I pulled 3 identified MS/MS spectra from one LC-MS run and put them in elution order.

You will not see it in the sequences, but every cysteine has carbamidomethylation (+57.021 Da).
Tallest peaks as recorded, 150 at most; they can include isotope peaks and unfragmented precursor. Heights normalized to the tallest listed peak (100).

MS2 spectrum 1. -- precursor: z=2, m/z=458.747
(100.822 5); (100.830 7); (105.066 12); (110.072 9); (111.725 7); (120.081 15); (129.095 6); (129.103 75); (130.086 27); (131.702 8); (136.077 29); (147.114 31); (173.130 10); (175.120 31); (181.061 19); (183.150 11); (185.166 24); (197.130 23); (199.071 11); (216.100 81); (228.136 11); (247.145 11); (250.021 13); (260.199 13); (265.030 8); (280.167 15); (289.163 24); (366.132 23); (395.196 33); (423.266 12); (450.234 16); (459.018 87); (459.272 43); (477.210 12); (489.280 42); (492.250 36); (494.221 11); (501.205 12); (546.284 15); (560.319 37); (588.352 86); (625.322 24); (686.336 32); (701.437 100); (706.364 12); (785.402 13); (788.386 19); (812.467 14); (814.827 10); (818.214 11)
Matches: {"KYSDYIK": "secure, 98%"}
Modified residues: none | Theoretical neutral mass: 915.4702 Da | Measured neutral mass: 915.479 Da
Identified fragments: 147.114: y1 | 260.199: y2 | 423.266: y3 | 625.322: y5 | 788.386: y6 | 129.103: y1-18 | 130.086: y1-17 | 450.234: precursor-17^2+ | 136.077: imm. Y

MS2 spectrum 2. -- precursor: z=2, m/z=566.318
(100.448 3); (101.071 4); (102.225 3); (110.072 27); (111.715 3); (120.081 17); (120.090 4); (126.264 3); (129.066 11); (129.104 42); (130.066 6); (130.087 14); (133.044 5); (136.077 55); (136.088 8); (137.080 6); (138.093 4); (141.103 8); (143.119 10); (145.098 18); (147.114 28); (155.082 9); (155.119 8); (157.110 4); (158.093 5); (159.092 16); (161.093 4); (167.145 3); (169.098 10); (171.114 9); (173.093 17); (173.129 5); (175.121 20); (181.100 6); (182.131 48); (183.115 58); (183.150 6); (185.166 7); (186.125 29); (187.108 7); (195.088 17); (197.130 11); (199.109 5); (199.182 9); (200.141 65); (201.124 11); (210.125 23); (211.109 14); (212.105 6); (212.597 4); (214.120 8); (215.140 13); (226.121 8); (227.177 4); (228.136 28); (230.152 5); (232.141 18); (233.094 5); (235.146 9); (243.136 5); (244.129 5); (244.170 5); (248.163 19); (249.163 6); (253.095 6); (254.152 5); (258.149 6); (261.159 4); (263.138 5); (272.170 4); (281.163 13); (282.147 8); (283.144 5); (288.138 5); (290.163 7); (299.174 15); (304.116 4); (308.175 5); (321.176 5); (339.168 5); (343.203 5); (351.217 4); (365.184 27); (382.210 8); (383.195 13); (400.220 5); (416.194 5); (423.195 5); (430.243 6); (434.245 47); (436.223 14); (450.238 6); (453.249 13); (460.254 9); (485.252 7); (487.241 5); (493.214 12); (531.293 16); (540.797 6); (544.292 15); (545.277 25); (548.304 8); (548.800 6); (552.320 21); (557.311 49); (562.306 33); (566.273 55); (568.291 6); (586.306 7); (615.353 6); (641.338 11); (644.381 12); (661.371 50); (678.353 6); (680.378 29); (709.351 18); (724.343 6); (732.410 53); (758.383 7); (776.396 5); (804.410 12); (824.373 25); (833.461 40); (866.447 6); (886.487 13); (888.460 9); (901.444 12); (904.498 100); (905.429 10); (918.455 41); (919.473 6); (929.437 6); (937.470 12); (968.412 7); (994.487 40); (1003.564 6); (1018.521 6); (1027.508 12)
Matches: {"QVATAVQWTK": "secure, 99%"}
Modified residues: none | Theoretical neutral mass: 1130.6084 Da | Measured neutral mass: 1130.621 Da
Identified fragments: 147.114: y1 | 248.163: y2 | 434.245: y3 | 562.306: y4 | 661.371: y5 | 732.410: y6 | 833.461: y7 | 904.498: y8 | 1003.564: y9 | 228.136: b2 | 299.174: b3 | 400.220: b4 | 129.104: y1-18 | 130.087: y1-17 | 230.152: y2-18 | 544.292: y4-18 | 545.277: y4-17 | 886.487: y8-18 | 210.125: b2-18 | 211.109: b2-17 | 281.163: b3-18 | 282.147: b3-17 | 382.210: b4-18 | 383.195: b4-17 | 453.249: b5-18 | 552.320: b6-18 | 680.378: b7-18 | 866.447: b8-18 | 101.071: a1 | 200.141: a2 | 557.311: precursor-18^2+ | 143.119: internal VA-28 | 145.098: internal AT-28 | 155.082: internal AT-18 | 171.114: internal VA | 173.093: internal AT | 226.121: internal ATA-18 | 244.129: internal ATA | 288.138: internal WT | 343.203: internal VATA | 416.194: internal QWT | 485.252: internal AVQW | 159.092: imm. W

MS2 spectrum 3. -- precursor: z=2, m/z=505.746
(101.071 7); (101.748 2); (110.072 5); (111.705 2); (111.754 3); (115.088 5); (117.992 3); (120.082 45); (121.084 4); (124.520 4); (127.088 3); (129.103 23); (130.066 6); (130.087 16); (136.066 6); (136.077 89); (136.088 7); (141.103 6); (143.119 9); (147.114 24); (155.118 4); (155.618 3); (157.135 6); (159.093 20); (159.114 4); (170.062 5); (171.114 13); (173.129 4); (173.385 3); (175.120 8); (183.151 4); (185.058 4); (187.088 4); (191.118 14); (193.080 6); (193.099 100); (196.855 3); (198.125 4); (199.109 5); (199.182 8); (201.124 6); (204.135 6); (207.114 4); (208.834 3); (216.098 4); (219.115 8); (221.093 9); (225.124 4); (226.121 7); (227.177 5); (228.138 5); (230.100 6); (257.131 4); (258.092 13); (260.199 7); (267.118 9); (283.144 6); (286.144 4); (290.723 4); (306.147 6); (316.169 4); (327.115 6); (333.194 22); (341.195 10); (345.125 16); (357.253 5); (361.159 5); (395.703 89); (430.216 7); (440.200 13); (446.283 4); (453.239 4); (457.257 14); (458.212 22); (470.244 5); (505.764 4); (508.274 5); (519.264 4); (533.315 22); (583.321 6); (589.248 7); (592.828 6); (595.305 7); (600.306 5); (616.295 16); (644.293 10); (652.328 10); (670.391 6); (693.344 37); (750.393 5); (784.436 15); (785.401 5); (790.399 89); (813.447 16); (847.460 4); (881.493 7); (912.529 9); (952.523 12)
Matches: {"GYPCSLWK": "secure, 99%"}
Modified residues: only the fixed ones | Theoretical neutral mass: 1009.4691 Da | Measured neutral mass: 1009.477 Da
Identified fragments: 147.114: y1 | 333.194: y2 | 446.283: y3 | 533.315: y4 | 693.344: y5 | 790.399: y6 | 395.703: y6^2+ | 221.093: b2 | 129.103: y1-18 | 130.087: y1-17 | 316.169: y2-17 | 193.099: a2 | 173.129: internal SL-28 | 201.124: internal SL | 230.100: internal PC-28 | 258.092: internal PC | 327.115: internal PCS-18 | 345.125: internal PCS | 361.159: internal CSL | 458.212: internal PCSL | 644.293: internal PCSLW | 136.077: imm. Y | 159.093: imm. W

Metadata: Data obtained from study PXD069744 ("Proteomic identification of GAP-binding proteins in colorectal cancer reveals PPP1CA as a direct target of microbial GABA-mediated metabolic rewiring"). The biological material was derived from Homo sapiens. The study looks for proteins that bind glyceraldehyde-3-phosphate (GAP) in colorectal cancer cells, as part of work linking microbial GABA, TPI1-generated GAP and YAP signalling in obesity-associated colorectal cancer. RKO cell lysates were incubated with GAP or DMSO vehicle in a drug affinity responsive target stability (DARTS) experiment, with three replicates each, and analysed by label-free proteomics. Recorded for this sample: strain: RKO; material: cell lysate; health: colorectal cancer; treatment: vehicle (DMSO). Proteolysis was carried out with trypsin. Instrument and fragmentation method: Orbitrap Fusion Lumos, HCD.